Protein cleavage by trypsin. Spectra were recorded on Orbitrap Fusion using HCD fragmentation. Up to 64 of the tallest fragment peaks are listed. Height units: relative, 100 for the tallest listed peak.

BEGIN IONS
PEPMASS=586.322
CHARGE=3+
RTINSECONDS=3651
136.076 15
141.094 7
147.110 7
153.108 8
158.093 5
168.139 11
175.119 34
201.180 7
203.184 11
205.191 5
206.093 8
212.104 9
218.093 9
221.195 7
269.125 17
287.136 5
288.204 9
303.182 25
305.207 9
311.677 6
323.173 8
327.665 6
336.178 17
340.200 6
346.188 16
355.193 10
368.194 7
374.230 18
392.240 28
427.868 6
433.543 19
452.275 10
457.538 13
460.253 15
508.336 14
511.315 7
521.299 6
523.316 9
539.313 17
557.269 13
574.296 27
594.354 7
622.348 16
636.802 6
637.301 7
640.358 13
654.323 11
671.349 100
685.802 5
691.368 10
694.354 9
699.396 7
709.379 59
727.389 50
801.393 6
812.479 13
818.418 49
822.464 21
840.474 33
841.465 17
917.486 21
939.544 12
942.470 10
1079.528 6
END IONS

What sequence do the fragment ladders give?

Precursor at m/z 586.322 and 3+, hence neutral mass 1755.944 Da.

Stepping through the y ions from the C-terminus, beginning from water plus a proton (19.018):
y1 175.119: +156.101 = R
y ion 460.253: +285.134 = a gap, perhaps E + R, or V + W
y ion 574.296: +114.043 = N
y ion 671.349: +97.053 = P
y ion 818.418: +147.069 = F
y ion 917.486: +99.068 = V
What remains between the final y ion and the whole peptide (MH+)? 839.47 = an open gap

b ladder, read from the N-terminal end, beginning with a proton (1.007):
b2 539.313: +538.306 = a gap, perhaps A + Y, or F + S, or H + P, after taking off the terminal +304.21
b3 640.358: +101.045 = T
b4 727.389: +87.031 = S
b5 840.474: +113.085 = L/I
b6 939.544: +99.070 = V

What the steps support is <538.306>TSLVFPN<285.134>R; they leave the rest open. I and L are not distinguished.

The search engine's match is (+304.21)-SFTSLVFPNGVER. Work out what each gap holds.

538.306 = (+304.21)-SF (calculated 538.306)
285.134 = GVE (calculated 285.132)
Peptide mass: 1755.946 Da (calculated).

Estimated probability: 99%
Assignments: 175.119 is y1 | 460.253 is y4 | 574.296 is y5 | 671.349 is y6 | 336.178 is y6²⁺ | 818.418 is y7 | 917.486 is y8 | 539.313 is b2 | 640.358 is b3 | 727.389 is b4 | 840.474 is b5 | 939.544 is b6 | 158.093 is y1-NH3 | 287.136 is y2-NH3 | 557.269 is y5-NH3 | 654.323 is y6-NH3 | 327.665 is y6-NH3²⁺ | 801.393 is y7-NH3 | 521.299 is b2-H2O | 622.348 is b3-H2O | 709.379 is b4-H2O | 822.464 is b5-H2O | 511.315 is a2 | 699.396 is a4 | 812.479 is a5 | 212.104 is internal PN | 269.125 is internal PNG | 368.194 is internal PNGV